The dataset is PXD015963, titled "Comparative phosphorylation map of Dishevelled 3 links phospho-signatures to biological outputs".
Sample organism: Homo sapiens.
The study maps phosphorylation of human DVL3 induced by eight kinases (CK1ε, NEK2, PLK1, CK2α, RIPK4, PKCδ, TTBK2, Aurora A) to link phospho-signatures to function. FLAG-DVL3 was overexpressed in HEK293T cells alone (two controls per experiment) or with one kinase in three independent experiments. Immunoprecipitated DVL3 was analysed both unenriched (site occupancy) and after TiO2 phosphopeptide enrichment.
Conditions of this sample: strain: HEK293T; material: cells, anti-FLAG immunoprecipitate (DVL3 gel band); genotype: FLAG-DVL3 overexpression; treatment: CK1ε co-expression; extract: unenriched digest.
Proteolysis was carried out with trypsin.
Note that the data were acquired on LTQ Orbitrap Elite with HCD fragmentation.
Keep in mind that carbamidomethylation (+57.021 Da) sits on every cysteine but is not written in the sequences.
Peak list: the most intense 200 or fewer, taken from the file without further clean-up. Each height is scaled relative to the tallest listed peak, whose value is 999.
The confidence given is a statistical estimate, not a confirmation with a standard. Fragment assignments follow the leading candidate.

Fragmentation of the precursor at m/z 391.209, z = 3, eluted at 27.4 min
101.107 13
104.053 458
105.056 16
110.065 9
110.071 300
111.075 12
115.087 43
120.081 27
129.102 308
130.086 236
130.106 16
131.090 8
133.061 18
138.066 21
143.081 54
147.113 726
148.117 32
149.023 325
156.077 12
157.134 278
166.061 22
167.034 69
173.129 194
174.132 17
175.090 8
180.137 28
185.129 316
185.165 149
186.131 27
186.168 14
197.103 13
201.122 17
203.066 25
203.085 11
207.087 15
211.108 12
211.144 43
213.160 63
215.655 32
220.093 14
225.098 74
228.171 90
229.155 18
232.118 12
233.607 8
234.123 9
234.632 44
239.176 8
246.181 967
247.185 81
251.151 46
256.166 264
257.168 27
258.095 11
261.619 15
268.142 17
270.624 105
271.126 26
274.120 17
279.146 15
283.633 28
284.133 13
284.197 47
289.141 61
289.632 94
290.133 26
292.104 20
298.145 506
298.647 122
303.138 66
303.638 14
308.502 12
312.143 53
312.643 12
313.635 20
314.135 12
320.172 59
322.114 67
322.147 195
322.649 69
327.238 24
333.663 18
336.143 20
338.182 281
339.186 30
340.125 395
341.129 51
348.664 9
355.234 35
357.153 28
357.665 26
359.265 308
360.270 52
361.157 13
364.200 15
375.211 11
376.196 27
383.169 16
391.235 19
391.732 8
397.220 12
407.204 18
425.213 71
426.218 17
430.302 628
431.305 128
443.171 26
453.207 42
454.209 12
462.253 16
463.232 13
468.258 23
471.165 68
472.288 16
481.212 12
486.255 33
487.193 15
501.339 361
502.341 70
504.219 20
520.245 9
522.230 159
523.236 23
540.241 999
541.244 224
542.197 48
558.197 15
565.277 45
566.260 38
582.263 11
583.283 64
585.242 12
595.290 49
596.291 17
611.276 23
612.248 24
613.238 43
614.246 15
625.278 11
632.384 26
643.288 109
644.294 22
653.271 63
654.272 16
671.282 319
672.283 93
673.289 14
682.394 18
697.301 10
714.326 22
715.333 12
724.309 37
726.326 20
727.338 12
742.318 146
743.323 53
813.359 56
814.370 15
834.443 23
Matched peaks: 147.113 y1 +K, 246.181 y2 +V, 359.265 y3 +I, 180.137 y3++, 430.302 y4 +A, 215.655 y4++, 501.339 y5 +A, 632.384 y6 +M, 834.443 y8 +SD, 486.255 y9++ +H, 201.122 b2 +SI, 338.182 b3 +H, 425.213 b4 +S, 540.241 b5 +D, 270.624 b5++, 671.282 b6 +M, 336.143 b6++, 742.318 b7 +A, 813.359 b8 +A, 129.102 y1-H2O, 130.086 y1-NH3, 228.171 y2-H2O, 229.155 y2-NH3, 320.172 b3-H2O, 407.204 b4-H2O, 522.230 b5-H2O, 261.619 b5-H2O++, 653.271 b6-H2O, 724.309 b7-H2O, 173.129 a2, 397.220 a4, 643.288 a6, 714.326 a7, 115.087 int. AA-CO, 143.081 int. AA, 157.134 int. AI-CO, 175.090 int. MA-CO, 185.129 int. AI, 185.165 int. IV-CO, 197.103 int. HS-CO, 203.066 int. SD, 203.085 int. MA, 207.087 int. HS-H2O, 213.160 int. IV, 225.098 int. HS, 251.151 int. IH, 256.166 int. AAI, 274.120 int. MAA, 284.197 int. AIV, 322.114 int. HSD-H2O, 340.125 int. HSD, 355.234 int. AAIV, 453.207 int. IHSD, 471.165 int. HSDM, 101.107 Imm-K, 104.053 Imm-M, 110.071 Imm-H, 105.056 Imm-M isotope, 111.075 Imm-H isotope, 130.106 y1-H2O isotope, 131.090 y1-NH3 isotope, 148.117 y1 isotope, 174.132 a2 isotope, 186.131 int. AI isotope, 186.168 int. IV-CO isotope, 247.185 y2 isotope, 257.168 int. AAI isotope, 271.126 b5++ isotope, 339.186 b3 isotope, 341.129 int. HSD isotope, 360.270 y3 isotope, 426.218 b4 isotope, 431.305 y4 isotope, 454.209 int. IHSD isotope, 502.341 y5 isotope, 523.236 b5-H2O isotope, 541.244 b5 isotope, 644.294 a6 isotope, 654.272 b6-H2O isotope, 672.283 b6 isotope, 673.289 b6 2nd isotope, 715.333 a7 isotope, 743.323 b7 isotope
Proposed peptide: SIHSDMAAIVK, probability 0.99
Modified residues: none; Intensity explained: 78%; Cleavages seen: 9 of 10; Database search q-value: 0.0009; From protein: Segment polarity protein dishevelled homolog DVL-3 (DVL3, Q92997); Protein's organism: Homo sapiens; Measured neutral mass: 1170.605 Da